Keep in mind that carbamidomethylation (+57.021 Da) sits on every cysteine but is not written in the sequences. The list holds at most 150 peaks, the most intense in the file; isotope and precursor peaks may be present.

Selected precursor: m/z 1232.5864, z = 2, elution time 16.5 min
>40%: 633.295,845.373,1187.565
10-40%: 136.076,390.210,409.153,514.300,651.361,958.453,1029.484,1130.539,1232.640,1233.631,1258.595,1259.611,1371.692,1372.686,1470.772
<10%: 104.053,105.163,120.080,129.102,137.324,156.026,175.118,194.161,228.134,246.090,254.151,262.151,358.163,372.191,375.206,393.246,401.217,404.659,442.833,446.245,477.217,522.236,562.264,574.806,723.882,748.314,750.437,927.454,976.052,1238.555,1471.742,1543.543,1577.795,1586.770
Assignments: 175.118 is y1 +R | 262.151 is y2 +S | 390.210 is y3 +Q | 562.264 is y5 +GD | 633.295 is y6 +A | 748.314 is y7 +D | 845.373 is y8 +P | 958.453 is y9 +L | 1029.484 is y10 +A | 1130.539 is y11 +T | 1187.565 is y12 +G | 1258.595 is y13 +A | 1371.692 is y14 +L | 1470.772 is y15 +V | 246.090 is b3 +GGM | 409.153 is b4 +Y | 522.236 is b5 +L | 372.191 is y3-H2O | 358.163 is LED internal | 104.053 is imm. M | 136.076 is imm. Y | 1372.686 is y14 isotope
Top hit: GGMYLEDLDVLAGTALPDAGDQSR
Estimated confidence: 99%
PTMs: none
Mass error: -0.2 ppm
Bonds covered: 17 of 23
Precursor neutral mass: 2463.158 Da

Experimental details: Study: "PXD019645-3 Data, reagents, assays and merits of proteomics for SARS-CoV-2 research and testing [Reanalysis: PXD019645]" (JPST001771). Conditions of this sample: material: cells. Digestion of the proteins employed trypsin. Instrument: Orbitrap Fusion Lumos.